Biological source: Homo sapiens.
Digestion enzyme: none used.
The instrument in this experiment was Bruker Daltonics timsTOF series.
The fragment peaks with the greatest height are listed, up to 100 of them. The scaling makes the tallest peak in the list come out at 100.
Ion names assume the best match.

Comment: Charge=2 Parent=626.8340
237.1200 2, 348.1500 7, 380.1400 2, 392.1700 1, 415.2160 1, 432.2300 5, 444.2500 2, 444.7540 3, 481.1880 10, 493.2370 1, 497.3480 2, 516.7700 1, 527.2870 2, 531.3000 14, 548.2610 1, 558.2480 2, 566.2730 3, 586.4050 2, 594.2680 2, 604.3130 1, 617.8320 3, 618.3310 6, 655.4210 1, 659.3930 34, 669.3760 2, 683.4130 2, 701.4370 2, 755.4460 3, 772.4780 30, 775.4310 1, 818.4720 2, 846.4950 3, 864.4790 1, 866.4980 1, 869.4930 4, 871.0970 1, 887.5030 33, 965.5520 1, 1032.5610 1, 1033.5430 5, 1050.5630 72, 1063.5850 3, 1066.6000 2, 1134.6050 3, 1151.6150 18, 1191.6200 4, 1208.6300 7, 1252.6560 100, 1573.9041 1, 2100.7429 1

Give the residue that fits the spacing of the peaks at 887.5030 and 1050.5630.
Peak-to-peak difference 163.0600; matches tyrosine (Y), residue mass 163.0633.

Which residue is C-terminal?
Tryptophan, symbol W.

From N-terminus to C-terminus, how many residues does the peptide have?
Peptide length = 10 residues.

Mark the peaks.
432.2300  y3 +RAW
531.3000  y4 +V
659.3930  y5 +K
772.4780  y6 +I
887.5030  y7 +D
444.2500  y7^2
1050.5630  y8 +Y
1151.6150  y9 +T
481.1880  b4
594.2680  b5 +I
755.4460  y6-17
869.4930  y7-18
1032.5610  y8-18
1033.5430  y8-17
348.1500  b3-18
566.2730  a5
617.8320  precursor-18^2
1252.6560  precursor
380.1400  TYD internal
497.3480  IKVR internal

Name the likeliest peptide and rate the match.
TTYDIKVRAW 99%

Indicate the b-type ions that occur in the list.
b4 and b5.

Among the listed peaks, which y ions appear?
y3, y4, y5, y6, y7, y8 and y9.